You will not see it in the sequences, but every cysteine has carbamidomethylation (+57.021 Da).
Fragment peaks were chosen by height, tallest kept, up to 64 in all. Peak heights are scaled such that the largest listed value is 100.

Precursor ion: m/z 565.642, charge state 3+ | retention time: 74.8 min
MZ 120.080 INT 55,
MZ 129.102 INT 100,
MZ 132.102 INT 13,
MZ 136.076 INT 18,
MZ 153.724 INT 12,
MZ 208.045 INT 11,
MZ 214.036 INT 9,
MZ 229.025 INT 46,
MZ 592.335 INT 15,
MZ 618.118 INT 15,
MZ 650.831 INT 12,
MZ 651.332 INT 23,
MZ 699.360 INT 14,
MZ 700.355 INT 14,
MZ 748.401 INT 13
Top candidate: KAGLVDDFEKKFNAL
Probability: 90%
Modified residues: none
Molecular formula: C78H123N19O23
Monoisotopic mass: 1693.9039 Da
Bond coverage: 4 of 14
Taxon: Homo sapiens
Neutral mass: 1693.904 Da
Ions assigned: 132.102 [y1], 592.335 [y5], 748.401 [y13++], 699.360 [b7], 120.080 [b3-H2O++]

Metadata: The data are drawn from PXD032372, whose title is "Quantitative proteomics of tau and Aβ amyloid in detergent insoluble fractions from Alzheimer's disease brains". The specimen is from Homo sapiens. Digestion protease: Lys-N. Run on Orbitrap Eclipse, fragmented with HCD.